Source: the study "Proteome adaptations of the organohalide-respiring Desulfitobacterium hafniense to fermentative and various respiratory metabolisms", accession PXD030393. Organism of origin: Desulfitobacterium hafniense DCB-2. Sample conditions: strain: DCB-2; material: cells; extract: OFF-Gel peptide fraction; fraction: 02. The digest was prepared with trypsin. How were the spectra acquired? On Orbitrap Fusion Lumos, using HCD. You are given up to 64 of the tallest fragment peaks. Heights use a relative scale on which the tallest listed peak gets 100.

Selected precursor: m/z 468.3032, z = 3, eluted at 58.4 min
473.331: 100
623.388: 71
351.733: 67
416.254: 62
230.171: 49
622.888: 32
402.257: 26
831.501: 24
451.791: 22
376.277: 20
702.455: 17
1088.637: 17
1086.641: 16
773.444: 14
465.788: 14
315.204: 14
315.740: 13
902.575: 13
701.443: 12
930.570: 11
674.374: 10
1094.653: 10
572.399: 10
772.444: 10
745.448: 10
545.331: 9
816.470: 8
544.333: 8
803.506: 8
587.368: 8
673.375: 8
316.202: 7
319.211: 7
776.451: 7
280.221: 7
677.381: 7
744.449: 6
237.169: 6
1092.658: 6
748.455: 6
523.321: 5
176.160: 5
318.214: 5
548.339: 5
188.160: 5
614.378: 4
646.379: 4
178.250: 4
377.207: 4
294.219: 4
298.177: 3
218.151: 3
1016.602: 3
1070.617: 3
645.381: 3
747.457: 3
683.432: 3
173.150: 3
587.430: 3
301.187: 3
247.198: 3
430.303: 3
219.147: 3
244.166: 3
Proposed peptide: [TMT6plex]-IQNFVVPK[TMT6plex]
Assignment confidence: 65%
Other possibilities: something else (confidence 35%)
Measured neutral mass: 1401.888 Da
Peak identities:
473.331: 100 (y2)
623.388: 71 (none)
351.733: 67 (none)
416.254: 62 (none)
230.171: 49 (tag ion)
622.888: 32 (none)
402.257: 26 (none)
831.501: 24 (b5)
451.791: 22 (none)
376.277: 20 (y1)
702.455: 17 (none)
1088.637: 17 (none)
1086.641: 16 (none)
773.444: 14 (none)
465.788: 14 (none)
315.204: 14 (none)
315.740: 13 (none)
902.575: 13 (a6)
701.443: 12 (none)
930.570: 11 (b6)
674.374: 10 (none)
1094.653: 10 (none)
572.399: 10 (y3)
772.444: 10 (none)
745.448: 10 (none)
545.331: 9 (none)
816.470: 8 (none)
544.333: 8 (none)
803.506: 8 (a5)
587.368: 8 (none)
673.375: 8 (none)
316.202: 7 (none)
319.211: 7 (none)
776.451: 7 (none)
280.221: 7 (none)
677.381: 7 (none)
744.449: 6 (none)
237.169: 6 (y2++)
1092.658: 6 (none)
748.455: 6 (none)
523.321: 5 (none)
176.160: 5 (none)
318.214: 5 (none)
548.339: 5 (none)
188.160: 5 (none)
614.378: 4 (none)
646.379: 4 (none)
178.250: 4 (none)
377.207: 4 (none)
294.219: 4 (none)
298.177: 3 (none)
218.151: 3 (none)
1016.602: 3 (none)
1070.617: 3 (none)
645.381: 3 (none)
747.457: 3 (none)
683.432: 3 (none)
173.150: 3 (none)
587.430: 3 (none)
301.187: 3 (none)
247.198: 3 (none)
430.303: 3 (none)
219.147: 3 (none)
244.166: 3 (none)